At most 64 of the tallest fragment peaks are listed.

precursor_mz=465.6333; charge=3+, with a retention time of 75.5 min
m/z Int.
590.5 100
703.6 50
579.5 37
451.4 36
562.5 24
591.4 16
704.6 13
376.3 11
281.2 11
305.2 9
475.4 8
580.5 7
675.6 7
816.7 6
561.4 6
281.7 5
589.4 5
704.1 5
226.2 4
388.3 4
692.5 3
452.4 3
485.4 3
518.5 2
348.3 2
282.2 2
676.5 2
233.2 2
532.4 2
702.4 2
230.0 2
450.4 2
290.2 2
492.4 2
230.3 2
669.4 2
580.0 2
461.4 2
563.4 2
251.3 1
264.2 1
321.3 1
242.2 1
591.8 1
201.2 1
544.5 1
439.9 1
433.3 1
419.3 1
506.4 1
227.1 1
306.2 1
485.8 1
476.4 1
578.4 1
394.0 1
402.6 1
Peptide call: (+304.21)-AVDLIQK(+304.21)
ID confidence: 95%
Modified residues: a TMTpro tag on the N-terminus and a TMTpro tag on K7; Formula: C51[13C]14H113N11[15N]4O17; Calculated mass: 1393.8790 Da; Precursor mass error: -0.7 ppm; Bond coverage: 6 of 6; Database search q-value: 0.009; Measured neutral mass: 1393.878 Da; Order not shown by the fragments: none
Identified fragments:
* 226.2 = y_1(2+)
* 348.3 = a_1
* 376.3 = b_1
* 451.4 = y_1
* 452.4 = y_1 iso1
* 475.4 = b_2
* 476.4 = b_2 iso1
* 561.4 = y_2-18
* 562.5 = a_3 or y_2-17
* 579.5 = y_2
* 590.5 = b_3
* 591.4 = b_3 iso1
* 692.5 = y_3
* 703.6 = b_4
* 816.7 = b_5

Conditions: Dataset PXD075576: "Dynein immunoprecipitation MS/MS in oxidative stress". In terms of species, the sample is from Homo sapiens. The proteins had been digested by trypsin. Fragment spectra were generated by HCD and measured on Orbitrap Eclipse. MS2 resolution: low (0.5 m/z tolerance).